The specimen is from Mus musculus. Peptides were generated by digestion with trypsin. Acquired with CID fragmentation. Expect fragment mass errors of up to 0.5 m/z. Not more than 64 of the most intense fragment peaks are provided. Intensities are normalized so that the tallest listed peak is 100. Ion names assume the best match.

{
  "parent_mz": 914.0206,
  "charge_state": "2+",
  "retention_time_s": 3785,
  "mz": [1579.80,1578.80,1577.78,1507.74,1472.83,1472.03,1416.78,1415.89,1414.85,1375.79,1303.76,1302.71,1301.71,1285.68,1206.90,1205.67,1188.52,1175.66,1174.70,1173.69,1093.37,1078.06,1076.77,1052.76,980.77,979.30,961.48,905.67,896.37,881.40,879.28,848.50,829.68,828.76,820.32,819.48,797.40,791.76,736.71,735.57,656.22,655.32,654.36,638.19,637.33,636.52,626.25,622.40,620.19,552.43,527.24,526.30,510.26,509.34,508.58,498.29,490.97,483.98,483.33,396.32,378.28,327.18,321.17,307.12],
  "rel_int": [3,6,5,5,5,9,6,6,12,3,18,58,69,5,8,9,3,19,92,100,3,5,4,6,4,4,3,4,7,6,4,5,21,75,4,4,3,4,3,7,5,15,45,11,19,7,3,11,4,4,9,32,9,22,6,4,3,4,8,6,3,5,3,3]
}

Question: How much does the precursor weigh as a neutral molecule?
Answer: Subtract 1.00728 from the m/z and multiply the result by 2: 1826.027 Da.

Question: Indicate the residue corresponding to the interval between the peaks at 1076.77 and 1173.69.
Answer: For a gap of 96.92, the match is proline (P), with residue mass 97.05.

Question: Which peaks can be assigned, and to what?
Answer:
mz,ion
1173.69,y11
1174.70,y11 isotope
828.76,y16++
1301.71,y12
1302.71,y12 isotope
654.36,b7
526.30,b6
509.34,b6-NH3
637.33,b7-NH3
655.32,b7 isotope
1414.85,y13
622.40,y6
527.24,b6 isotope
510.26,b6-NH3 isotope
1205.67,b12
1472.03,y14
735.57,y7
1578.80,b16 isotope
1415.89,y13 isotope
1577.78,b16
498.29,a6
1076.77,y10
321.17,y3
626.25,a7
961.48,b10-H2O
736.71,y7 isotope

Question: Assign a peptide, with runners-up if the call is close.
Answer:
1. GNPSGIQPDLLISLTAPK[+6.0201], 98%

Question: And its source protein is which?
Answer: NAD(P)H-hydrate epimerase (Naxe, Q8K4Z3), residues 222 to 239.

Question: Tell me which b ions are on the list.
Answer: b6, b7, b12 and b16.